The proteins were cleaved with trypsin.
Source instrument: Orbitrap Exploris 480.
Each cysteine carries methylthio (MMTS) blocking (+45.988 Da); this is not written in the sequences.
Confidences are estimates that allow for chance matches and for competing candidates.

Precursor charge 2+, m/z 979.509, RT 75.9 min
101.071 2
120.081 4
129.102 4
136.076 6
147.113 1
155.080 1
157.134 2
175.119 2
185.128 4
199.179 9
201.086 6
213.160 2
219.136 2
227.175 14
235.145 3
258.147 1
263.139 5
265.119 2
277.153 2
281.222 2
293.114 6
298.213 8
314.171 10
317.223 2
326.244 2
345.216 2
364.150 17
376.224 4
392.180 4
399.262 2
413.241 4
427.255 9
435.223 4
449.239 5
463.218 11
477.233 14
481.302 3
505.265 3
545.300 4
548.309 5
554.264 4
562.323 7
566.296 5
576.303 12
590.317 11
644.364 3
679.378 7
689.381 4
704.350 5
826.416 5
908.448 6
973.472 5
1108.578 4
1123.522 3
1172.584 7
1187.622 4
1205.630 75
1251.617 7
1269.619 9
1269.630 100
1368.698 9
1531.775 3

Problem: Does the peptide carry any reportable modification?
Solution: Yes, it has oxidation on M12.

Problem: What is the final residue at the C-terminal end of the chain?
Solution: K = lysine.

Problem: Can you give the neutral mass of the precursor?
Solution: Multiplying (m/z − 1.00728) by 2 gives a neutral mass of 1957.003 Da.

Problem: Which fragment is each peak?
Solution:
- 147.113: y1
- 566.296: y5
- 679.378: y6
- 826.416: y7
- 973.472: y8
- 1172.584: y11
- 1269.630: y12
- 1368.698: y13
- 1531.775: y14
- 227.175: b2
- 298.213: b3
- 427.255: b4
- 590.317: b5
- 689.381: b6
- 129.102: y1-H2O
- 258.147: y2-NH3
- 1108.578: y11-CH4SO
- 1205.630: y12-CH4SO
- 1251.617: y12-H2O
- 199.179: a2
- 399.262: a4
- 562.323: a5
- 155.080: int(PG)
- 157.134: int(LA-CO)
- 185.128: int(LA)
- 201.086: int(AE)
- 235.145: int(YV-CO)
- 263.139: int(YV)
- 265.119: int(EY-CO)
- 293.114: int(EY)
- 314.171: int(LAE)
- 364.150: int(AEY)
- 392.180: int(EYV)
- 463.218: int(AEYV)
- 477.233: int(LAEY)
- 101.071: imm Q
- 120.081: imm F
- 136.076: imm Y

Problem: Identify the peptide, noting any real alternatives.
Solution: ILAEYVPGAAFM[+15.9949]LGFSQK (firm, 99%)